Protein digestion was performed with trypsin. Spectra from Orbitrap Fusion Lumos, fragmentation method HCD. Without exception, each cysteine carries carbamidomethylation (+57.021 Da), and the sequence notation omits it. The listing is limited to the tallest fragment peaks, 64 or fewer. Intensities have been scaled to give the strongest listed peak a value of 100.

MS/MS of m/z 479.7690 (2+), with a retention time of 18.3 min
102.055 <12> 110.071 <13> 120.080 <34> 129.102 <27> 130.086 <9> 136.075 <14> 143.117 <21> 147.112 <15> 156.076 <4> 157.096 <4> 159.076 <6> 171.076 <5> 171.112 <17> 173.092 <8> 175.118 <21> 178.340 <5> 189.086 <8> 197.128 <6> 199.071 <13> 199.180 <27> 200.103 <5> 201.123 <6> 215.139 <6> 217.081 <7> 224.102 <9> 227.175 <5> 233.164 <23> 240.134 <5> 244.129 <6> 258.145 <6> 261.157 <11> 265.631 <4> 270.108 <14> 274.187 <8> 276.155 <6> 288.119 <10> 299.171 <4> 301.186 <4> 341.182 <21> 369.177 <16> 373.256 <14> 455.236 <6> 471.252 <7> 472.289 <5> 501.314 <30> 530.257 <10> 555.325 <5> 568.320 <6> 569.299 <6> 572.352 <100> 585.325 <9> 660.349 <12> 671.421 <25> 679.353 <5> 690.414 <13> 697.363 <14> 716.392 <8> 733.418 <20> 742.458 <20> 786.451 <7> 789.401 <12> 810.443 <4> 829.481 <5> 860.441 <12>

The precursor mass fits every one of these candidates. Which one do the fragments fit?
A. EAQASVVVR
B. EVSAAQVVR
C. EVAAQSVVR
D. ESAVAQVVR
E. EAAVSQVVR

Option D, ESAVAQVVR. Count the b and y ions that match: 4 for A, 6 for B, 4 for C, 10 for D and 5 for E.

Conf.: confident, 99%
Interpreted peaks:
  175.118 y1 +R
  274.187 y2 +V
  373.256 y3 +V
  501.314 y4 +Q
  572.352 y5 +A
  671.421 y6 +V
  742.458 y7 +A
  829.481 y8 +S
  217.081 b2 +ES
  288.119 b3 +A
  555.325 y5-NH3
  199.071 b2-H2O
  270.108 b3-H2O
  369.177 b4-H2O
  102.055 a1
  189.086 a2
  471.252 prec-NH3²⁺
  240.134 SAV-H2O internal
  258.145 SAV internal
  299.171 VAQ internal